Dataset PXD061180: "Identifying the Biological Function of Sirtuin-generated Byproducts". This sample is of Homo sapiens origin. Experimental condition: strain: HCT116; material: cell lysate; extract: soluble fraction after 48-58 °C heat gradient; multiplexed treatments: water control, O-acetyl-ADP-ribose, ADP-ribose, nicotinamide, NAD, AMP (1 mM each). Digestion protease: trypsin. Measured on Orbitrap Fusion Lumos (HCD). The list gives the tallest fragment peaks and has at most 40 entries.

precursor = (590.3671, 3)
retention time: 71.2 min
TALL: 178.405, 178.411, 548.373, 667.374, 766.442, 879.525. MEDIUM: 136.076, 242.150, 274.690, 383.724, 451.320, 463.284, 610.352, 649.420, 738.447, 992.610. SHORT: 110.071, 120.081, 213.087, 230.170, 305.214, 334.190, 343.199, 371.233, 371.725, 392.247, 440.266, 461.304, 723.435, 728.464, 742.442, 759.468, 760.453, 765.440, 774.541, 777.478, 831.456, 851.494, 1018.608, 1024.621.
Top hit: [TMTpro]-SAFGVILQTPK[TMTpro]
Match confidence: confident, 99%
Calculated mass: 1768.0744 Da
Bonds covered: 10 of 10
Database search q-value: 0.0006
Organism: Homo sapiens
Cleavage: one end was not made by the enzyme
Residues whose order the peaks leave open: none
Peak annotations:
451.320  y1 +K[TMTpro]
548.373  y2 +P
274.690  y2^2+
649.420  y3 +T
777.478  y4 +Q
392.247  b1 +[TMTpro]-S
463.284  b2 +A
610.352  b3 +F
667.374  b4 +G
766.442  b5 +V
879.525  b6 +I
992.610  b7 +L
759.468  y4-H2O
760.453  y4-NH3
738.447  a5
242.150  internal LQ
343.199  internal LQT
120.081  imm F
305.214  intact tag